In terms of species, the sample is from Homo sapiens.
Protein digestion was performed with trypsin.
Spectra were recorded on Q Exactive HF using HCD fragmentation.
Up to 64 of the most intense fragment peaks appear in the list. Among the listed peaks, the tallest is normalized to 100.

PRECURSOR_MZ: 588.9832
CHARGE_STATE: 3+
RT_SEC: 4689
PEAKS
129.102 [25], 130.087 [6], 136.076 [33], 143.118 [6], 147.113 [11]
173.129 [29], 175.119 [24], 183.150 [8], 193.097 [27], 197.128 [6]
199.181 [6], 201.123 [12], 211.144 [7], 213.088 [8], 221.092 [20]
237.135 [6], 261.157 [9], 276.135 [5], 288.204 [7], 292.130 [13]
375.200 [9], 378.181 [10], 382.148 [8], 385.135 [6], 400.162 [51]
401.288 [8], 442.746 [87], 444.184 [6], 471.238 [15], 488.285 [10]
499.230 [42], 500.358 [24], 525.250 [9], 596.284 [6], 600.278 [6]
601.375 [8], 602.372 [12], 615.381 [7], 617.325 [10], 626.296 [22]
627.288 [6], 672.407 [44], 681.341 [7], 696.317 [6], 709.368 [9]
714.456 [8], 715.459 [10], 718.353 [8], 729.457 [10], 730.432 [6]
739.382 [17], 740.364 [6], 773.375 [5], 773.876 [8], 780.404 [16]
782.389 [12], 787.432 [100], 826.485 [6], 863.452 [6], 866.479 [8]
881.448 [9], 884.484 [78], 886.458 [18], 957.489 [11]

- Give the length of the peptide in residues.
  16 residues long.

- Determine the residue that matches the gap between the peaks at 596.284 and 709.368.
  Delta = 113.084; match: leucine or isoleucine (L/I) (residue mass 113.084).

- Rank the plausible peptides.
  {"FDHVPLATPN(+0.98)GDVLIR": "high, 99%"}

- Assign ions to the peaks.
  175.119 y1
183.150 int(PL-28)
197.128 int(VP)
211.144 int(PL)
213.088 int(PN(+0.98))
237.135 int(HV)
288.204 y2
382.148 b3-18
385.135 int(PN(+0.98)GD)
400.162 b3
401.288 y3
442.746 y8^2
471.238 a4
499.230 b4
500.358 y4
596.284 b5
615.381 y5
672.407 y6
709.368 b6
780.404 b7
787.432 y7
866.479 y8-18
881.448 b8
884.484 y8

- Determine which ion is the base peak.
  Assignment for m/z 787.432: y7, i.e. the last 7 residues (NGDVLIR), charge 1+.

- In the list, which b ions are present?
  b3, b4, b5, b6, b7 and b8.

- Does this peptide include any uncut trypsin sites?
  No missed sites.

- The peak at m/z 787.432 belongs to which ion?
  The ion y7 gives the peak at m/z 787.432; it corresponds to the last 7 residues (NGDVLIR), charge 1+.